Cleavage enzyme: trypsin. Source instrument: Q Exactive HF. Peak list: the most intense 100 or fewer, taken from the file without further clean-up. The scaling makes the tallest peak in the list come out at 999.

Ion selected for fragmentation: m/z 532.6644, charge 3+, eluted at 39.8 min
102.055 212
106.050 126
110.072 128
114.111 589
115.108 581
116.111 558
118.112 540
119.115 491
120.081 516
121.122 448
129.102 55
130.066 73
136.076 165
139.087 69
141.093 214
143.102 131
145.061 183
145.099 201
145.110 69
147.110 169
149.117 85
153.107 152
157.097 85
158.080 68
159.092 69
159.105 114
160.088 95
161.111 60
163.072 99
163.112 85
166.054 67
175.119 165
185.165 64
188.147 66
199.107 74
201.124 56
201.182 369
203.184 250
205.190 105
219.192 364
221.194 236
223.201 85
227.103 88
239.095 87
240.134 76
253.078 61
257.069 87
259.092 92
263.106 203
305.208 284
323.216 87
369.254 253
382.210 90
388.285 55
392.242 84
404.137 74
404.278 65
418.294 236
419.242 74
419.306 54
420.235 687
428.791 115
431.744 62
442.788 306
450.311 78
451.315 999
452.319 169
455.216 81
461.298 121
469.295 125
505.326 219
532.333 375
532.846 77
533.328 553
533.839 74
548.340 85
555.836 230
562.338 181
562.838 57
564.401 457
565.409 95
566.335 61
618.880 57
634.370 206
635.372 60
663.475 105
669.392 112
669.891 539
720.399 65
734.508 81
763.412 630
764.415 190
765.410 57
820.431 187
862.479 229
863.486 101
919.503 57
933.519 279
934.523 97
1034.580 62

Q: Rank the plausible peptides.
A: [iTRAQ8plex]-SLEEVAVIK[iTRAQ8plex]
Confidence in the match: 0.99

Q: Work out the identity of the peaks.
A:
- y1, 451.32
- y2, 564.40
- y3, 663.48
- y4, 734.51
- b1, 392.24
- b2, 505.33
- b3, 634.37
- b4, 763.41
- b5, 862.48
- b6, 933.52
- immonium E, 102.06
- reporter ion, 114.11
- reporter ion, 115.11
- reporter ion, 116.11
- reporter ion, 118.11
- reporter ion, 119.12
- reporter ion, 121.12
- y1 isotope, 452.32
- y2 isotope, 565.41
- b3 isotope, 635.37
- b4 isotope, 764.42
- b5 isotope, 863.49
- b6 isotope, 934.52

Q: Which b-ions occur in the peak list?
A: b1, b2, b3, b4, b5 and b6.

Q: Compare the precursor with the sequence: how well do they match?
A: The calculated m/z is 532.6658, so the error is -2.6 ppm.